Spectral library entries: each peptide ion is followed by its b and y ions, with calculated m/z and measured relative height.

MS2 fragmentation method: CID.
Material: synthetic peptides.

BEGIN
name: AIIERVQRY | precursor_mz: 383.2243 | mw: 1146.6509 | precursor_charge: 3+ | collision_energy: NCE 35
    (182.081, 2) (y_1)
    (185.128, 83) (b_2)
    (283.158, 1) (y_4(2+))
    (292.182, 1) (b_5(2+))
    (298.213, 6) (b_3)
    (338.182, 1) (y_2)
    (341.716, 1) (b_6(2+))
    (361.209, 7) (y_5(2+))
    (405.745, 1) (b_7(2+))
    (425.730, 48) (y_6(2+))
    (427.255, 2) (b_4)
    (466.241, 2) (y_3)
    (482.272, 999) (y_7(2+))
    (538.814, 14) (y_8(2+))
    (565.309, 1) (y_4)
    (583.356, 1) (b_5)
END

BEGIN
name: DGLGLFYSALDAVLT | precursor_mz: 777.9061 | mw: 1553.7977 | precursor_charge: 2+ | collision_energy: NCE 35
    (233.150, 70) (y_2)
    (286.140, 35) (b_3)
    (332.218, 22) (y_3)
    (343.161, 16) (b_4)
    (403.255, 26) (y_4)
    (456.245, 149) (b_5)
    (518.282, 68) (y_5)
    (603.314, 174) (b_6)
    (631.366, 90) (y_6)
    (702.403, 65) (y_7)
    (766.377, 77) (b_7)
    (789.435, 26) (y_8)
    (853.409, 64) (b_8)
    (924.446, 44) (b_9)
    (952.499, 67) (y_9)
    (1037.530, 178) (b_10)
    (1099.567, 118) (y_10)
    (1152.557, 64) (b_11)
    (1212.651, 14) (y_11)
    (1223.594, 208) (b_12)
    (1269.672, 18) (y_12)
    (1322.663, 999) (b_13)
    (1435.747, 27) (b_14)
END

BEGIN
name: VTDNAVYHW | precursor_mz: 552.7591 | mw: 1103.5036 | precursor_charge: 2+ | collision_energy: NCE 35
    (201.123, 241) (b_2)
    (205.097, 98) (y_1)
    (316.150, 51) (b_3)
    (338.166, 2) (y_5(2+))
    (342.156, 241) (y_2)
    (395.188, 12) (y_6(2+))
    (430.193, 83) (b_4)
    (450.714, 90) (b_8(2+))
    (452.701, 21) (y_7(2+))
    (501.230, 314) (b_5)
    (503.225, 189) (y_8(2+))
    (505.219, 744) (y_3)
    (600.299, 172) (b_6)
    (604.288, 734) (y_4)
    (675.325, 247) (y_5)
    (763.362, 48) (b_7)
    (789.368, 235) (y_6)
    (900.421, 239) (b_8)
    (904.395, 999) (y_7)
    (1005.442, 191) (y_8)
END

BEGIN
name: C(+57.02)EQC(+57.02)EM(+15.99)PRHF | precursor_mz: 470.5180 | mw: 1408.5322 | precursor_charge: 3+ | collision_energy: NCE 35
    (152.076, 3) (y_2(2+))
    (166.086, 134) (y_1)
    (230.127, 14) (y_3(2+))
    (278.653, 95) (y_4(2+))
    (290.081, 274) (b_2)
    (303.145, 44) (y_2)
    (352.171, 276) (y_5(2+))
    (416.692, 262) (y_6(2+))
    (418.139, 228) (b_3)
    (459.246, 310) (y_3)
    (496.707, 532) (y_7(2+))
    (554.204, 69) (b_8(2+))
    (556.299, 523) (y_4)
    (560.737, 999) (y_8(2+))
    (578.170, 95) (b_4)
    (622.734, 788) (b_9(2+))
    (625.258, 255) (y_9(2+))
    (703.334, 59) (y_5)
    (707.212, 99) (b_5)
    (832.377, 14) (y_6)
    (854.248, 26) (b_6)
    (992.408, 4) (y_7)
    (1107.402, 4) (b_8)
END

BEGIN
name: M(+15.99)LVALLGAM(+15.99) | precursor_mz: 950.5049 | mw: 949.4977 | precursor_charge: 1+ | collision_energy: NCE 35
    (294.112, 35) (y_3)
    (360.195, 61) (b_3)
    (407.196, 222) (y_4)
    (431.232, 64) (b_4)
    (520.280, 236) (y_5)
    (544.316, 314) (b_5)
    (591.317, 256) (y_6)
    (657.400, 913) (b_6)
    (690.385, 79) (y_7)
    (714.422, 324) (b_7)
    (785.459, 999) (b_8)
    (803.470, 6) (y_8)
END

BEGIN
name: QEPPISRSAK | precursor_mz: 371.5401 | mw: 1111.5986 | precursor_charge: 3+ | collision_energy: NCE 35
    (147.113, 16) (y_1)
    (153.095, 1) (y_3(2+))
    (218.150, 7) (y_2)
    (231.145, 10) (y_4(2+))
    (258.108, 63) (b_2)
    (274.661, 40) (y_5(2+))
    (305.182, 7) (y_3)
    (331.203, 77) (y_6(2+))
    (355.161, 47) (b_3)
    (379.730, 230) (y_7(2+))
    (428.256, 999) (y_8(2+))
    (448.235, 7) (b_8(2+))
    (452.214, 38) (b_4)
    (483.754, 38) (b_9(2+))
    (492.777, 16) (y_9(2+))
    (548.315, 385) (y_5)
    (565.298, 1) (b_5)
    (652.330, 1) (b_6)
    (661.399, 3) (y_6)
END

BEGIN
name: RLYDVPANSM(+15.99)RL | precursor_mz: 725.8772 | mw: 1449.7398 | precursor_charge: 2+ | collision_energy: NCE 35
    (270.192, 7) (b_2)
    (288.203, 2) (y_2)
    (354.179, 3) (y_6(2+))
    (372.706, 6) (b_6(2+))
    (408.224, 3) (b_7(2+))
    (433.256, 15) (b_3)
    (435.238, 2) (y_3)
    (452.239, 3) (y_8(2+))
    (522.270, 11) (y_4)
    (548.283, 999) (b_4)
    (591.285, 2) (y_10(2+))
    (647.351, 110) (b_5)
    (660.330, 59) (b_11(2+))
    (707.350, 81) (y_6)
    (744.404, 1) (b_6)
    (804.403, 51) (y_7)
    (815.441, 8) (b_7)
    (903.472, 509) (y_8)
    (929.484, 18) (b_8)
    (1016.516, 11) (b_9)
    (1018.499, 9) (y_9)
    (1163.551, 5) (b_10)
    (1181.562, 10) (y_10)
    (1294.646, 9) (y_11)
END

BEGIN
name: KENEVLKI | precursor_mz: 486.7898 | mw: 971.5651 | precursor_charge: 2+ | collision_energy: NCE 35
    (251.119, 1) (b_4(2+))
    (258.145, 23) (b_2)
    (260.197, 201) (y_2)
    (300.653, 2) (b_5(2+))
    (301.200, 1) (y_5(2+))
    (357.195, 10) (b_6(2+))
    (358.221, 9) (y_6(2+))
    (372.188, 16) (b_3)
    (373.281, 92) (y_3)
    (422.742, 44) (y_7(2+))
    (472.349, 75) (y_4)
    (501.230, 46) (b_4)
    (600.299, 170) (b_5)
    (601.392, 72) (y_5)
    (713.383, 999) (b_6)
    (715.435, 153) (y_6)
    (841.478, 226) (b_7)
    (844.477, 271) (y_7)
END

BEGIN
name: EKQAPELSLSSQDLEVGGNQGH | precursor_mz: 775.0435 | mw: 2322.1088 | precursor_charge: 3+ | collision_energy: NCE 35
    (229.124, 3) (b_4(2+))
    (258.145, 16) (b_2)
    (277.650, 5) (b_5(2+))
    (285.125, 5) (y_6(2+))
    (341.157, 16) (y_3)
    (342.172, 11) (b_6(2+))
    (386.203, 16) (b_3)
    (399.180, 13) (y_8(2+))
    (442.230, 10) (b_8(2+))
    (455.200, 58) (y_4)
    (457.241, 70) (b_4)
    (498.772, 22) (b_9(2+))
    (512.221, 268) (y_5)
    (513.236, 61) (y_10(2+))
    (542.288, 12) (b_10(2+))
    (554.293, 15) (b_5)
    (569.243, 999) (y_6)
    (577.265, 21) (y_11(2+))
    (620.781, 89) (y_12(2+))
    (649.833, 132) (b_12(2+))
    (664.297, 102) (y_13(2+))
    (668.311, 602) (y_7)
    (683.336, 147) (b_6)
    (707.346, 166) (b_13(2+))
    (764.355, 271) (y_15(2+))
    (796.420, 80) (b_7)
    (797.354, 256) (y_8)
    (820.897, 109) (y_16(2+))
    (828.410, 370) (b_15(2+))
    (877.944, 551) (b_16(2+))
    (883.452, 59) (b_8)
    (885.419, 31) (y_17(2+))
    (906.455, 239) (b_17(2+))
    (910.438, 135) (y_9)
    (934.965, 191) (b_18(2+))
    (969.464, 40) (y_19(2+))
    (991.987, 410) (b_19(2+))
    (996.536, 73) (b_9)
    (1025.465, 193) (y_10)
    (1056.016, 129) (b_20(2+))
    (1083.568, 30) (b_10)
    (1097.540, 3) (y_21(2+))
    (1153.523, 47) (y_11)
    (1170.600, 27) (b_11)
    (1240.555, 41) (y_12)
    (1298.659, 38) (b_12)
    (1327.587, 45) (y_13)
    (1413.686, 18) (b_13)
    (1526.770, 4) (b_14)
    (1527.703, 11) (y_15)
    (1655.812, 6) (b_15)
END

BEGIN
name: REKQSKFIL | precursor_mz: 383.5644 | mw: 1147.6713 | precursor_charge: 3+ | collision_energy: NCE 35
    (132.102, 151) (y_1)
    (245.186, 22) (y_2)
    (271.656, 17) (b_4(2+))
    (286.151, 43) (b_2)
    (304.194, 2) (y_5(2+))
    (315.172, 9) (b_5(2+))
    (368.224, 682) (y_6(2+))
    (379.219, 16) (b_6(2+))
    (392.254, 3) (y_3)
    (414.246, 188) (b_3)
    (432.271, 11) (y_7(2+))
    (452.754, 102) (b_7(2+))
    (509.296, 999) (b_8(2+))
    (520.349, 9) (y_4)
    (542.305, 10) (b_4)
    (607.381, 70) (y_5)
    (629.337, 5) (b_5)
    (735.440, 8) (y_6)
    (757.432, 19) (b_6)
    (904.500, 1) (b_7)
END

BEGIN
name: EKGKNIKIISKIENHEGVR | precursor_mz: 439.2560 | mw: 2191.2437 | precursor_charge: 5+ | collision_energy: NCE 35
    (158.087, 18) (b_3(2+))
    (166.108, 5) (y_3(2+))
    (175.119, 366) (y_1)
    (186.440, 31) (b_5(3+))
    (222.134, 187) (b_4(2+))
    (224.134, 17) (b_6(3+))
    (230.629, 59) (y_4(2+))
    (258.145, 9) (b_2)
    (274.187, 69) (y_2)
    (279.156, 14) (b_5(2+))
    (299.159, 152) (y_5(2+))
    (304.527, 37) (b_8(3+))
    (315.166, 12) (b_3)
    (318.498, 904) (y_8(3+))
    (331.209, 999) (y_3)
    (335.698, 11) (b_6(2+))
    (342.222, 32) (b_9(3+))
    (356.180, 592) (y_6(2+))
    (361.196, 76) (y_9(3+))
    (371.233, 27) (b_10(3+))
    (390.207, 60) (y_10(3+))
    (413.931, 739) (b_11(3+))
    (420.702, 513) (y_7(2+))
    (427.902, 169) (y_11(3+))
    (443.261, 40) (b_4)
    (451.626, 53) (b_12(3+))
    (456.287, 27) (b_8(2+))
    (460.251, 984) (y_4)
    (465.597, 391) (y_12(3+))
    (494.640, 184) (b_13(3+))
    (508.295, 150) (y_13(3+))
    (532.654, 128) (b_14(3+))
    (541.291, 168) (y_9(2+))
    (545.990, 124) (y_14(3+))
    (556.345, 58) (b_10(2+))
    (557.304, 82) (b_5)
    (578.340, 107) (b_15(3+))
    (584.004, 122) (y_15(3+))
    (584.807, 309) (y_10(2+))
    (597.310, 65) (y_5)
    (620.393, 152) (b_11(2+))
    (621.355, 55) (b_16(3+))
    (640.362, 15) (b_17(3+))
    (641.349, 117) (y_11(2+))
    (670.388, 11) (b_6)
    (673.385, 8) (b_18(3+))
    (688.408, 3) (y_18(3+))
    (697.891, 90) (y_12(2+))
    (711.353, 45) (y_6)
    (741.456, 2) (b_13(2+))
    (761.939, 18) (y_13(2+))
    (798.478, 12) (b_14(2+))
    (798.483, 12) (b_7)
    (840.396, 17) (y_7)
    (875.502, 13) (y_15(2+))
    (953.480, 15) (y_8)
    (1009.573, 4) (b_18(2+))
    (1024.651, 3) (b_9)
    (1032.108, 1) (y_18(2+))
    (1111.683, 1) (b_10)
    (1168.607, 2) (y_10)
END

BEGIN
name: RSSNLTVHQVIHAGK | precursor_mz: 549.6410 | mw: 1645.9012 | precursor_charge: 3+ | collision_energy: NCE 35
    (166.090, 38) (b_3(2+))
    (204.134, 124) (y_2)
    (223.111, 17) (b_4(2+))
    (244.140, 174) (b_2)
    (263.161, 19) (y_5(2+))
    (275.171, 269) (y_3)
    (279.653, 44) (b_5(2+))
    (312.695, 110) (y_6(2+))
    (330.177, 80) (b_6(2+))
    (331.172, 176) (b_3)
    (412.230, 259) (y_4)
    (445.215, 672) (b_4)
    (445.254, 672) (y_8(2+))
    (448.241, 971) (b_8(2+))
    (494.788, 422) (y_9(2+))
    (512.270, 999) (b_9(2+))
    (525.314, 338) (y_5)
    (545.312, 41) (y_10(2+))
    (558.299, 122) (b_5)
    (561.804, 402) (b_10(2+))
    (618.346, 743) (b_11(2+))
    (624.383, 397) (y_6)
    (659.347, 348) (b_6)
    (686.876, 762) (b_12(2+))
    (702.391, 236) (y_13(2+))
    (722.394, 528) (b_13(2+))
    (745.907, 98) (y_14(2+))
    (750.905, 671) (b_14(2+))
    (752.441, 632) (y_7)
    (758.416, 839) (b_7)
    (889.500, 442) (y_8)
    (895.474, 249) (b_8)
    (988.569, 55) (y_9)
    (1023.533, 4) (b_9)
    (1122.601, 46) (b_10)
    (1235.686, 66) (b_11)
END